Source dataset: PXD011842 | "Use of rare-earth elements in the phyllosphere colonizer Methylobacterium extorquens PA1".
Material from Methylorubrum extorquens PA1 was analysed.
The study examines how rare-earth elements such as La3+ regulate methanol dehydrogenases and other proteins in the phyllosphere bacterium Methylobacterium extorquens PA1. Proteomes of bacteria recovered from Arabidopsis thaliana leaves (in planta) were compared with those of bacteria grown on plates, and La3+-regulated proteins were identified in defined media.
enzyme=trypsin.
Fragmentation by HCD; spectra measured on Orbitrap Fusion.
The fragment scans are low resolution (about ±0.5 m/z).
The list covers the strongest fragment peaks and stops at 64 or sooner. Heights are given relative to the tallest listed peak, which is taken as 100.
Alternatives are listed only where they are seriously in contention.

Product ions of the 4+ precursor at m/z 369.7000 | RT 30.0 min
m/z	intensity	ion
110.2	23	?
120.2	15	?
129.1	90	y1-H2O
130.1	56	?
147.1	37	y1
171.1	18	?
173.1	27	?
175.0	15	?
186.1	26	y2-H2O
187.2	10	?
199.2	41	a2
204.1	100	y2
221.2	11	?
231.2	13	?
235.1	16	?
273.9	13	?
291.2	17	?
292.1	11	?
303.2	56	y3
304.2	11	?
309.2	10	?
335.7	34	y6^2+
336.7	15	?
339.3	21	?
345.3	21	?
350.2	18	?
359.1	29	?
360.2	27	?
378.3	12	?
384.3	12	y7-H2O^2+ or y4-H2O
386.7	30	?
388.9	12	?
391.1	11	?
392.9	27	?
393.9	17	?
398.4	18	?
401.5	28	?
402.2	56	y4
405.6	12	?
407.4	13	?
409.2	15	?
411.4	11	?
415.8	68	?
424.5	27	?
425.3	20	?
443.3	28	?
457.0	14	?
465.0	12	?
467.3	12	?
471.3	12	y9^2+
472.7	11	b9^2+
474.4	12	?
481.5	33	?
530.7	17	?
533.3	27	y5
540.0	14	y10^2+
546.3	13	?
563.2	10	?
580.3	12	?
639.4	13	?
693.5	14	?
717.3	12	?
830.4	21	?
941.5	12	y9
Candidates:
1) ILGNHGVDHMVVGK (confidence 99%)
Elemental formula: C64H106N20O18S
Calculated monoisotopic mass: 1474.7715 Da
Error: -0.4 ppm
Explained intensity: 36%
Source protein: UDP-N-acetylglucosamine 1-carboxyvinyltransferase (murA, A9W480)
Protein positions: 56-69
Precursor neutral mass: 1474.771 Da
Residues whose order the peaks leave open: I1-N4, G6-D8